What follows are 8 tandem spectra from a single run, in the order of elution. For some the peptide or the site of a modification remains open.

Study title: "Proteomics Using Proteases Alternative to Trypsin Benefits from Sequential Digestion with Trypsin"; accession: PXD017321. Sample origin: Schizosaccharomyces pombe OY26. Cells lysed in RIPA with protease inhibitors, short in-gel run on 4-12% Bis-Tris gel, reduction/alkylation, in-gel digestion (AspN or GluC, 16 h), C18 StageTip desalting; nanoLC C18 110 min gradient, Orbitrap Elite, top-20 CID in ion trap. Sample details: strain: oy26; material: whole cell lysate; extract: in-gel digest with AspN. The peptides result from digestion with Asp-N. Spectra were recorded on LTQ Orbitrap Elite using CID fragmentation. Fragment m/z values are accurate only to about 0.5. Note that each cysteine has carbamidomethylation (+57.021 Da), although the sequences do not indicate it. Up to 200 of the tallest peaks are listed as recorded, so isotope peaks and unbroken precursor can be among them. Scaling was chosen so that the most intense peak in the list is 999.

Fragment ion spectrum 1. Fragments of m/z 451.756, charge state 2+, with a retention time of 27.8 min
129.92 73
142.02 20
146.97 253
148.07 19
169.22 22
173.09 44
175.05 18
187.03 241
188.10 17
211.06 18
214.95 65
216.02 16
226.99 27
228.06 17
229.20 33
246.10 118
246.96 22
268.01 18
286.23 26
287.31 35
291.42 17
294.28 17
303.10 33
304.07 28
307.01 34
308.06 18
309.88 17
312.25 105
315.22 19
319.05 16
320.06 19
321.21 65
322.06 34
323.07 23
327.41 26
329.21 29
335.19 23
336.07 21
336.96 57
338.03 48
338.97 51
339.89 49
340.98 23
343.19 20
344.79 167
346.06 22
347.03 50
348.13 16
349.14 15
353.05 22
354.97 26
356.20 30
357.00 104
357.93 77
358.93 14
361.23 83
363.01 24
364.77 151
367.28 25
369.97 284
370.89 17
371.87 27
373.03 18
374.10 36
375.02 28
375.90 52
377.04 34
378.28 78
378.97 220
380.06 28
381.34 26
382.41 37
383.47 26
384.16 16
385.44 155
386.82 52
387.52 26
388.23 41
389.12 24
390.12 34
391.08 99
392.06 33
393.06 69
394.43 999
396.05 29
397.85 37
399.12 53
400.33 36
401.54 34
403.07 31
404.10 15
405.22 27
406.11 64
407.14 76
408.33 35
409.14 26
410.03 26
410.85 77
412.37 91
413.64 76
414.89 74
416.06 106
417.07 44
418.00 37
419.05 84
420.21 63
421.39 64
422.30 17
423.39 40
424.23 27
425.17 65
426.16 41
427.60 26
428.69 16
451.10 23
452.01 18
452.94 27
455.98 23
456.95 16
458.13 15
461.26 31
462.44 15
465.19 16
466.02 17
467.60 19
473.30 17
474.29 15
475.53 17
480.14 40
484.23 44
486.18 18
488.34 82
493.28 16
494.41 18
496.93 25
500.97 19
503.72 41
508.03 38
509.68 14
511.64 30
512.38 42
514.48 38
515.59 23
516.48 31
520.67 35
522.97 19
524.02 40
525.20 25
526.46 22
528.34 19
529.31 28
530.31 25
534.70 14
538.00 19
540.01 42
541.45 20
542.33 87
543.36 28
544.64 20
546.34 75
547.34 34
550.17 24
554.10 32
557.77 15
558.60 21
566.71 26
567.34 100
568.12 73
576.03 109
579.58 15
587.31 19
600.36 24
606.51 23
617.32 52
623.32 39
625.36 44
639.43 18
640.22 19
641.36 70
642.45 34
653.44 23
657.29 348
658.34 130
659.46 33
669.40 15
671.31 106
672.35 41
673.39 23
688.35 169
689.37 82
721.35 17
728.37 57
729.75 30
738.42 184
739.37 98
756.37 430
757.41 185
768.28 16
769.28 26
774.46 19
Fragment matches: 146.97 is y1; 246.10 is y2; 461.26 is y4; 617.32 is y5; 688.35 is y6; 344.79 is y6++; 394.43 is y7++; 529.31 is b5; 657.29 is b6; 756.37 is b7; 671.31 is y6-NH3; 425.17 is b4-NH3; 738.42 is b7-H2O; 187.03 is a2; 658.34 is b6 iso1; 672.35 is y6-NH3 iso1; 689.37 is y6 iso1; 757.41 is b7 iso1
Proposed sequence: DVARSKVQ
Assignment confidence: near certain, 98%
Other contenders: n/a
Calculated mass: 901.4981 Da | Order not shown by the fragments: none

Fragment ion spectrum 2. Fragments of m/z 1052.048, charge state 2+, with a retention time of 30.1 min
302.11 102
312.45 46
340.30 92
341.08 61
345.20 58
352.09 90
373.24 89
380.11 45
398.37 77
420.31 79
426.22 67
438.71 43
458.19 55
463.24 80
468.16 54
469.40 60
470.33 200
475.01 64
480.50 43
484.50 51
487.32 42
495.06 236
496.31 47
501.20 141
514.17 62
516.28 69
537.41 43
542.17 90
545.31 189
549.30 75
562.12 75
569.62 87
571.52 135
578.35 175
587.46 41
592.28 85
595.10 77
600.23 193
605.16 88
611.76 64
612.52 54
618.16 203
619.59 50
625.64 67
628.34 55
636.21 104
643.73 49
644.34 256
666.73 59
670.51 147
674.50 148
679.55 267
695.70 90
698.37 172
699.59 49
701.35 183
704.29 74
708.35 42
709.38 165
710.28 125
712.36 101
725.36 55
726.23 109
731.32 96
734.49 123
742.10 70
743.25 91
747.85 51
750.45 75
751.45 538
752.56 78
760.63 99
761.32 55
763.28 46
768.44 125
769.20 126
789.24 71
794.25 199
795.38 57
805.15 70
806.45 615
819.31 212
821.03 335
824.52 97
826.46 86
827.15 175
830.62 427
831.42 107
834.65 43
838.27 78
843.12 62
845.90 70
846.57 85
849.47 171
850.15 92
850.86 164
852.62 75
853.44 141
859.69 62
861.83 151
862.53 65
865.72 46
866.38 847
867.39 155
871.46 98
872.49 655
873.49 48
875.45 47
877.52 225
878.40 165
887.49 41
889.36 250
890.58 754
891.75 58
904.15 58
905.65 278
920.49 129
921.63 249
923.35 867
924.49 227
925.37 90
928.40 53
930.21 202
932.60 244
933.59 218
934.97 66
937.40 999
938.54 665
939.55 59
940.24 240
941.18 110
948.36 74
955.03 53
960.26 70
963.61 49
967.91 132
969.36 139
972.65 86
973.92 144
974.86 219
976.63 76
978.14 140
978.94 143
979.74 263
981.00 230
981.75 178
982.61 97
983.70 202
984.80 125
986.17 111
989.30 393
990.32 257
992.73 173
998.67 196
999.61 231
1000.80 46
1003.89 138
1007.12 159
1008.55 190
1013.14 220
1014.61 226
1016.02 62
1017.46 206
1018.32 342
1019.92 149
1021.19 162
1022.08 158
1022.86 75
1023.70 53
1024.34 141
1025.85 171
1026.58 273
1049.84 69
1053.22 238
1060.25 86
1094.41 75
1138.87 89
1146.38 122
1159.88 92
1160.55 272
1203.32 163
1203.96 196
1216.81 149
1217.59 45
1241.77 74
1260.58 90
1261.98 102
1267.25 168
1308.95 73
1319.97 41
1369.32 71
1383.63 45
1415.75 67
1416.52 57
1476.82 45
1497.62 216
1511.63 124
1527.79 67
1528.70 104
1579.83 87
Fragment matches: no assignments
Proposed sequence: unassigned

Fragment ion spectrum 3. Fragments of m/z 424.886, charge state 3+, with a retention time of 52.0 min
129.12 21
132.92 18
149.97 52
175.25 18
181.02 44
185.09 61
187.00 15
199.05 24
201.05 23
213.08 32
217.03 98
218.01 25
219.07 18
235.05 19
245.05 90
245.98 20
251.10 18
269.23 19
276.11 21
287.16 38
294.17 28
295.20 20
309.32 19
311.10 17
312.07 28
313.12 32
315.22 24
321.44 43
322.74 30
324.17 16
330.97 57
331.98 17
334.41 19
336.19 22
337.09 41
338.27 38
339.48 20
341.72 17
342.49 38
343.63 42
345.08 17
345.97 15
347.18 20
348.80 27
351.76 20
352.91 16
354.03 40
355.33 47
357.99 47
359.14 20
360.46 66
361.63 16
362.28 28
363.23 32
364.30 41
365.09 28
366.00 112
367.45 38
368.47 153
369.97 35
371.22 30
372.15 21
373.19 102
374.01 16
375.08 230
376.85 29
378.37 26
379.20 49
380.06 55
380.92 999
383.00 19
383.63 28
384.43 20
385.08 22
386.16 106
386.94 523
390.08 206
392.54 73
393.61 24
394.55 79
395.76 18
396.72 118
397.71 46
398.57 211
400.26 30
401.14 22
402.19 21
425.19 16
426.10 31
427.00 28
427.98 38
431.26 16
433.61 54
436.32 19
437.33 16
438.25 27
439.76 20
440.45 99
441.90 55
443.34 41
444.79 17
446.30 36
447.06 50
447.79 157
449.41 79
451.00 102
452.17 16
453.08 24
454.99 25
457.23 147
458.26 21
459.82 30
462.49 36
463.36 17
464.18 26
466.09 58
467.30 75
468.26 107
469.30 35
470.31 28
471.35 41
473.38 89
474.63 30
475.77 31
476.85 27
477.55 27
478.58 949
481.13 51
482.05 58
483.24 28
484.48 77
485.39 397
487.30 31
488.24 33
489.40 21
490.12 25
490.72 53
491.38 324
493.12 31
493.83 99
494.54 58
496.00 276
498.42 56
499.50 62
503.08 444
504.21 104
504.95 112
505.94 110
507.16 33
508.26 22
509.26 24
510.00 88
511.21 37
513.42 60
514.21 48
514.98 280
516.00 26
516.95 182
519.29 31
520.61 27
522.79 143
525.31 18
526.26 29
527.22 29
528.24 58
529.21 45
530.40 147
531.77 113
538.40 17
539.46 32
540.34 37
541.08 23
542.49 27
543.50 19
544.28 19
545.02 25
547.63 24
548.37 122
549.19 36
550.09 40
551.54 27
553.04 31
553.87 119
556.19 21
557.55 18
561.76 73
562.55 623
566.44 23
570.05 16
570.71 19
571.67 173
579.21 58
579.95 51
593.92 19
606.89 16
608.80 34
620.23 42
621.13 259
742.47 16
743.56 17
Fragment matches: no assignments
Proposed sequence: unidentified

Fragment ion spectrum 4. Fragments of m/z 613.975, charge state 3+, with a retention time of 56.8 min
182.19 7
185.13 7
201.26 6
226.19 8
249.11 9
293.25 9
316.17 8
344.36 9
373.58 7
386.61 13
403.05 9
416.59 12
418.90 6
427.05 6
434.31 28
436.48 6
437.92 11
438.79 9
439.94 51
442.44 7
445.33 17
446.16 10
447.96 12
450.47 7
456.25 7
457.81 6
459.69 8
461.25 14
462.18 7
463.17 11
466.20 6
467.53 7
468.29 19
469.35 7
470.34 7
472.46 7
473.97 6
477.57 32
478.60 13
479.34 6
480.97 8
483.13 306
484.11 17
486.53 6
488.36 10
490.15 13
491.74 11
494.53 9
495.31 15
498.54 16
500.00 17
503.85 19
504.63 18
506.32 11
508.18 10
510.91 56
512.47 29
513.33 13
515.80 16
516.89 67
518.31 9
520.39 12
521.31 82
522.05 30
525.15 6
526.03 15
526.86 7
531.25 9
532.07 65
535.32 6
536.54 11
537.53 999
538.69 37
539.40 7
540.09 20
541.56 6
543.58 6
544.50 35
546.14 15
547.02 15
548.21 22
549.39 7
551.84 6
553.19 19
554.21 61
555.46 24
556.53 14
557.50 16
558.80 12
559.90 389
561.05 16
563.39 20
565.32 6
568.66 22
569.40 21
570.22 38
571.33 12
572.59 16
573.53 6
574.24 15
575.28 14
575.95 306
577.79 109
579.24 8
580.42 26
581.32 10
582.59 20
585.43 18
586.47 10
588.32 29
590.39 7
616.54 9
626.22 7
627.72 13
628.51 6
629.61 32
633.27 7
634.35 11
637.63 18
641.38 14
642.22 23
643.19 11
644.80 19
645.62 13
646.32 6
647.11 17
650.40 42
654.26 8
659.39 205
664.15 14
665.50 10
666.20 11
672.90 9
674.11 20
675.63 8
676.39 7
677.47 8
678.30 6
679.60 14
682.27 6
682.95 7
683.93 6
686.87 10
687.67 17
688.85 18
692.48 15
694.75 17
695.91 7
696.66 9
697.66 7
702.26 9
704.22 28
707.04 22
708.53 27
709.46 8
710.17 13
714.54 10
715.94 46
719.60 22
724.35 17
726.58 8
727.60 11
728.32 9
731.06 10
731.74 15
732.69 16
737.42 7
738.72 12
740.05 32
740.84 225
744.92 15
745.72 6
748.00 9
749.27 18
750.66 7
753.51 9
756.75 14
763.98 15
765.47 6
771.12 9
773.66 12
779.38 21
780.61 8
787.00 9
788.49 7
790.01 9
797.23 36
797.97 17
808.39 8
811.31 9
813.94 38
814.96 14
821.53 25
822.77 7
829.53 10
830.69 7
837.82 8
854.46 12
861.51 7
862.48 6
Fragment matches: no assignments
Proposed sequence: not identified

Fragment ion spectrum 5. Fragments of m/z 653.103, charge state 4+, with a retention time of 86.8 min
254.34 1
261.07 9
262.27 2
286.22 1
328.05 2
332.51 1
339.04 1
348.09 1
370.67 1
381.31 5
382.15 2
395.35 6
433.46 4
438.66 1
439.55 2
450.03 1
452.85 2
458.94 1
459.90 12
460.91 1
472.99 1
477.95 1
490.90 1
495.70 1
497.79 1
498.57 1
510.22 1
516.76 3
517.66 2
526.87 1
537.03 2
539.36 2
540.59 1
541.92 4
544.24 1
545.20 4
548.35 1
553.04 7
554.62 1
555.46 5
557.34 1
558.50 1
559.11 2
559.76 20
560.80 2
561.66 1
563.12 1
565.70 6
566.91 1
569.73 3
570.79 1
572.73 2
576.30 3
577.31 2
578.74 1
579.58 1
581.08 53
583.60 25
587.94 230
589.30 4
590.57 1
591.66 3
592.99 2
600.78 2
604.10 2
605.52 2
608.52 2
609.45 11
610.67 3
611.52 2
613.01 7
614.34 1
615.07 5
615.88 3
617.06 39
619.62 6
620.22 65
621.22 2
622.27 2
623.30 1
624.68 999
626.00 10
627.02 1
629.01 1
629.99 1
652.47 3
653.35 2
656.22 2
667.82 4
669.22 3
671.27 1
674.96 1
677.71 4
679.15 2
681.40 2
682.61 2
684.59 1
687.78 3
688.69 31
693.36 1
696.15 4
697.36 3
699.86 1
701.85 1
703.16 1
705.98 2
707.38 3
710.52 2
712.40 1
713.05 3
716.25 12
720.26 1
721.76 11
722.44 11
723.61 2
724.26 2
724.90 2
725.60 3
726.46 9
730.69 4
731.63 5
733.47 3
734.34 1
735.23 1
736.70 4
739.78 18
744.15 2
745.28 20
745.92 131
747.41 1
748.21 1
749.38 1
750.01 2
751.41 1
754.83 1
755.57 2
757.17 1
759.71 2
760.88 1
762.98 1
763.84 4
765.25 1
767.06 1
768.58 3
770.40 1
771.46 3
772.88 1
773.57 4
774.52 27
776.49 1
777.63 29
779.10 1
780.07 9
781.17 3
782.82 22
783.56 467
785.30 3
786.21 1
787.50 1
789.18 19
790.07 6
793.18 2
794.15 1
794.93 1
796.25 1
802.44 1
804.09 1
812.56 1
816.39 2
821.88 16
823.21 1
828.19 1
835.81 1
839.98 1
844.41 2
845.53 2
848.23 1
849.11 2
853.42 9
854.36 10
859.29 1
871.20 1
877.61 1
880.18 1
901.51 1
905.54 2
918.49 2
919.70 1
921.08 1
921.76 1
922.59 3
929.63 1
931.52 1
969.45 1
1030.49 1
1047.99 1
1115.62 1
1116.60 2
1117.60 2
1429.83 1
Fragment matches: 688.69 is b17+++; 783.56 is y7-H2O or b20+++
Proposed sequence: DPRVWIHEGEKTMTKRVLTALE
Assignment confidence: toss-up, 45%
Other contenders: n/a

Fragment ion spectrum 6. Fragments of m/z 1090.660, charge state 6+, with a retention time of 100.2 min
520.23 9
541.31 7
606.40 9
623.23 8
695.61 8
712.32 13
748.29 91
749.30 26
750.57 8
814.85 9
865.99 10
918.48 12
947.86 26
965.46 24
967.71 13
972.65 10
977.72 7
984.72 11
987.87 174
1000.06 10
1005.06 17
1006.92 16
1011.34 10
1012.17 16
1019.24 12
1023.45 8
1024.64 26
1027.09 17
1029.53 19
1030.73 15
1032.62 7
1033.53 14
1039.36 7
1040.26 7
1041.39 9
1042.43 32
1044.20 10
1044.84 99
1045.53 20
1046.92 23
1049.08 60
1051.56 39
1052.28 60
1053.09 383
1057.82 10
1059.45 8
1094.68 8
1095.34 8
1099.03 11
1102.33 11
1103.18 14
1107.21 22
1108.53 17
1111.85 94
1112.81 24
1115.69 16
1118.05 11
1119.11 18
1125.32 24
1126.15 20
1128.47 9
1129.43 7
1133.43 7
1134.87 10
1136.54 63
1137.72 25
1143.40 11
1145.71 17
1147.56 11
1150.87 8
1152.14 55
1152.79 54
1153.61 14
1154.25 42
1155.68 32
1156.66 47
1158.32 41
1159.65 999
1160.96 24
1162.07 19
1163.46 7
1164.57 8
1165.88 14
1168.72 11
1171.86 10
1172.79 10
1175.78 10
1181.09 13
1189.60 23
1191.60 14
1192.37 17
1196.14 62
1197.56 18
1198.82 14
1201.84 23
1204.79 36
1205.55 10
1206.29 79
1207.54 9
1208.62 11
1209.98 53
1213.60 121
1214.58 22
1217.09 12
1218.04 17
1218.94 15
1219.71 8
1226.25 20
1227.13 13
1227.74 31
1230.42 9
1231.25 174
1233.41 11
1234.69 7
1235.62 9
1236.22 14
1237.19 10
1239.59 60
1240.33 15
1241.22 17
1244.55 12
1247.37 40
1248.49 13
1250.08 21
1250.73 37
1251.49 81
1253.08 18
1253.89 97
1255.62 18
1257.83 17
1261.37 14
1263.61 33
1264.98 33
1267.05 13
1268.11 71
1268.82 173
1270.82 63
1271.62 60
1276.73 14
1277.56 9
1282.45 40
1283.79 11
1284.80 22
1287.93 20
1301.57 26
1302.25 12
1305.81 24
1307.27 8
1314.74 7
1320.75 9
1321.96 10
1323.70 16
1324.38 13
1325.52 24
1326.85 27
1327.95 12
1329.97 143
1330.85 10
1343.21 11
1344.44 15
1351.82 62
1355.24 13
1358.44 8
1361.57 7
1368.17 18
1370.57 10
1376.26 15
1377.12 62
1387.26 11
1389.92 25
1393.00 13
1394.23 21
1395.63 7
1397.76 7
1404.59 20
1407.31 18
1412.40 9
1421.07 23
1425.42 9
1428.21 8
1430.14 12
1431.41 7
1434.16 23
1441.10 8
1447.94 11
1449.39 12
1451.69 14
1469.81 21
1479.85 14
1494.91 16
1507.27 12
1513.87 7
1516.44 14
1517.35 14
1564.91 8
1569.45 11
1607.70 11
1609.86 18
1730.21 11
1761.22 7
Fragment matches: no assignments
Proposed sequence: no peptide assigned

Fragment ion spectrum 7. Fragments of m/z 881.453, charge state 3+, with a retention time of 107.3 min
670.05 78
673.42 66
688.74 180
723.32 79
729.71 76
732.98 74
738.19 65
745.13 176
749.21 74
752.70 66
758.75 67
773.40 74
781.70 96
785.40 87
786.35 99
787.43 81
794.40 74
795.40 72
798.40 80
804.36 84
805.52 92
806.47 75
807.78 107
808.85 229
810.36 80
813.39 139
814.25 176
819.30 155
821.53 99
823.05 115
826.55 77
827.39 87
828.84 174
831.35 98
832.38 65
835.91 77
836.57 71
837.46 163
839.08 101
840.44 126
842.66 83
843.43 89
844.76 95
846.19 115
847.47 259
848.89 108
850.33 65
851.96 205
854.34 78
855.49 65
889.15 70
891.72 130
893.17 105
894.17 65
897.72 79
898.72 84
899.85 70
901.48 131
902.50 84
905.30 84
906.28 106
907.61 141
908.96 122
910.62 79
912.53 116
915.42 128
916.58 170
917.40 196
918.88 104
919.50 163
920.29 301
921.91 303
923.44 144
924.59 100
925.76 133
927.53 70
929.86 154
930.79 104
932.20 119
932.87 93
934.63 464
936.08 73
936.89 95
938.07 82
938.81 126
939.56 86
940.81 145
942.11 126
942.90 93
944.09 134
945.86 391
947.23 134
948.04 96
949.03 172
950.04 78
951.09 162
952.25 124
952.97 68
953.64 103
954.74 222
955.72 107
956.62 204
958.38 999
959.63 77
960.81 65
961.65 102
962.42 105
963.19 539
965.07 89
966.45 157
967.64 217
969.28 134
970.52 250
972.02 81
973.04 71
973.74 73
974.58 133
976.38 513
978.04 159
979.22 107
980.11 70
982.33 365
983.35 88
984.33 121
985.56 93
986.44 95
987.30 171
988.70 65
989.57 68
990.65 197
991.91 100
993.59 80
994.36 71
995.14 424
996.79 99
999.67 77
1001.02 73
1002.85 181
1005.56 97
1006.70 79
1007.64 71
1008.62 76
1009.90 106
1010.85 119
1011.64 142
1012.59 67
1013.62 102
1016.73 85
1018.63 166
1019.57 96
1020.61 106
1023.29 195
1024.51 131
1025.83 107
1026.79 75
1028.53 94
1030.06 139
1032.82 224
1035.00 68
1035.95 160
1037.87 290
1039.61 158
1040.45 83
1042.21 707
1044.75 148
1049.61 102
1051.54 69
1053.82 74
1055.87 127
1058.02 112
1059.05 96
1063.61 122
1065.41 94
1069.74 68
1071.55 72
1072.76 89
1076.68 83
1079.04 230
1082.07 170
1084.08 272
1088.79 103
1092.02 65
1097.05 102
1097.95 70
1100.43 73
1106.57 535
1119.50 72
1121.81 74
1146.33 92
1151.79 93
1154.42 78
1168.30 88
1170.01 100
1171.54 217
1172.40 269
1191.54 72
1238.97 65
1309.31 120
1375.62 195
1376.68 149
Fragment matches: no assignments
Proposed sequence: no reliable match

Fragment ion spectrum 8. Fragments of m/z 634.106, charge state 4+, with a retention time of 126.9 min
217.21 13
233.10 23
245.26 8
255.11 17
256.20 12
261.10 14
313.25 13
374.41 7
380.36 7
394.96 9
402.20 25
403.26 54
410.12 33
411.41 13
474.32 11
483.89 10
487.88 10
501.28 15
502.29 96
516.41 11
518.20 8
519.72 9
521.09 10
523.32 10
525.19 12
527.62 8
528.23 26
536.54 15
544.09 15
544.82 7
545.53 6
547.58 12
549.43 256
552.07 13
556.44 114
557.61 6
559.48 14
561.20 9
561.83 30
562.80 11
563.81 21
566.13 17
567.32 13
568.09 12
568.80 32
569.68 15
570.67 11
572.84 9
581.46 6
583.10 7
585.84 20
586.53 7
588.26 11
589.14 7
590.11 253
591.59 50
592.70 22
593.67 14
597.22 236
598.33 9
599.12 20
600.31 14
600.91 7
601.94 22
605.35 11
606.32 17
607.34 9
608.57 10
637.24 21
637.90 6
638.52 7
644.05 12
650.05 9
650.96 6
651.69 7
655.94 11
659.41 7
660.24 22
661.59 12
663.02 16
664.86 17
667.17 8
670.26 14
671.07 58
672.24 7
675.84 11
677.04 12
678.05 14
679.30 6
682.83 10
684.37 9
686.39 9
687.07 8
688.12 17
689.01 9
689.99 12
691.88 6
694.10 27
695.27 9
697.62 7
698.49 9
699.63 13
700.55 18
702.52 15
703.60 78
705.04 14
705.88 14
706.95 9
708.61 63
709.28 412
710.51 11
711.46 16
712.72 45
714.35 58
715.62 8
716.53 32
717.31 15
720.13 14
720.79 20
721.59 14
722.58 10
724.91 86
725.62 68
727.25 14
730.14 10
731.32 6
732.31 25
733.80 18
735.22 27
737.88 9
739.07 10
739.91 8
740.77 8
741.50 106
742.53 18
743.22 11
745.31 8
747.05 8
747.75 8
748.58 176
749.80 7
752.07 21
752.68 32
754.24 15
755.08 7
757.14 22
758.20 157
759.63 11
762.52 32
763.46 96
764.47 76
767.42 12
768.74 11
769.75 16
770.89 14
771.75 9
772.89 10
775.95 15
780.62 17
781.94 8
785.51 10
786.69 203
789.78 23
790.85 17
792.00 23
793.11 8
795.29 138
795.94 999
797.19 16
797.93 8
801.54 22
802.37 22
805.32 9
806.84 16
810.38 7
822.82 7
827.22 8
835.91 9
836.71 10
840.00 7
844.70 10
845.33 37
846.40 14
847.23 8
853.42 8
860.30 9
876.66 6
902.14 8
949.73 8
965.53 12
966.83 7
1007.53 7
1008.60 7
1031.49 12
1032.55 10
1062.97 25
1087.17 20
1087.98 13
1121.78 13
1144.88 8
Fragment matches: 410.12 is y3; 752.07 is y12++; 732.31 is b6; 741.50 is b18+++; 795.94 is b19+++
Proposed sequence: DEMTRVIWKIIREKLVLPYM
Assignment confidence: very likely, 90%
Other contenders: n/a
Calculated mass: 2532.3960 Da | Order not shown by the fragments: D1-V6, I7-W8, K9-L17